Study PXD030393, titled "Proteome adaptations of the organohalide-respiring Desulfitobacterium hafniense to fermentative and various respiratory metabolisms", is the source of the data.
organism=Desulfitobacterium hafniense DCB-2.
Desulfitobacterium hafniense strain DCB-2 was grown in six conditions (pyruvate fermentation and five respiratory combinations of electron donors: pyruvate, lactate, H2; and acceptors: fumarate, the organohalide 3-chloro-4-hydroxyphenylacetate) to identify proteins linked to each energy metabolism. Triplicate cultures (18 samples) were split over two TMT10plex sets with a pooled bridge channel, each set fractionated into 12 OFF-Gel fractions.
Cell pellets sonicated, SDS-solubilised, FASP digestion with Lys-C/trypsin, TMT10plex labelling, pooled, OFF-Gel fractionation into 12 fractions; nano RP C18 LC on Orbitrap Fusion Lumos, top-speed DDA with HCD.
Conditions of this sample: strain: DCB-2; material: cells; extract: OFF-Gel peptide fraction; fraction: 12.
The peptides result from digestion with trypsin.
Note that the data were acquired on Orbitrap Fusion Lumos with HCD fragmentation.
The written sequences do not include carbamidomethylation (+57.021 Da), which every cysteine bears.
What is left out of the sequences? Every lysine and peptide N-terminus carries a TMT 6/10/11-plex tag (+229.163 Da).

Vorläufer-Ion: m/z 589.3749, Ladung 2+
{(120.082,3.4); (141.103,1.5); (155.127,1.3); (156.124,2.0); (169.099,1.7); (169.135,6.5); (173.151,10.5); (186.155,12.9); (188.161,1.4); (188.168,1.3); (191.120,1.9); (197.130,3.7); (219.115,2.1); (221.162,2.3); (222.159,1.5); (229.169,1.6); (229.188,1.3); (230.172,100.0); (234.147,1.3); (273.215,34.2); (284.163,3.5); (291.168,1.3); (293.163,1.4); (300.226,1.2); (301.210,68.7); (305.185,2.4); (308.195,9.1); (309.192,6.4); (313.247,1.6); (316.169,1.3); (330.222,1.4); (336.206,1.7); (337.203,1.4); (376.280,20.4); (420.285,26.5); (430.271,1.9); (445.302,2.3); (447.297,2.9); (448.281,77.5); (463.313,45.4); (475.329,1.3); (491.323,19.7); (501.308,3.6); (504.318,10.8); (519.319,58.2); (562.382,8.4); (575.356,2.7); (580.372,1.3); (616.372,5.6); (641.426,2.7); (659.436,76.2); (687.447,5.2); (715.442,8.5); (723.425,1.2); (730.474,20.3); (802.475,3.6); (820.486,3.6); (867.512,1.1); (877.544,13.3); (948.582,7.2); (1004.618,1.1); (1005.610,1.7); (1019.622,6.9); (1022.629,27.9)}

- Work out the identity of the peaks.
  y1 (376.280), y2 (463.313), y3 (562.382), y4 (659.436), y4++ (330.222), y5 (730.474), y6 (877.544), b1 (301.210), b2 (448.281), b3 (519.319), b4 (616.372), b5 (715.442), b6 (802.475), y2-H2O (445.302), y4-H2O (641.426), b2-H2O (430.271), b3-H2O (501.308), a1 (273.215), a2 (420.285), a3 (491.323), a5 (687.447), parent-H2O++ (580.372), internal-AP-CO (141.103), internal-AP (169.099), internal-PV-CO (169.135), internal-FA-CO (191.120), internal-PV (197.130), internal-FA (219.115), internal-PVS (284.163), internal-FAP (316.169), F immonium (120.082), tag ion (230.172)

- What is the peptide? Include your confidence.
  AFAPVSK
Conf.: 0.99

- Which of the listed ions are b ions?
  b1, b2, b3, b4, b5 and b6.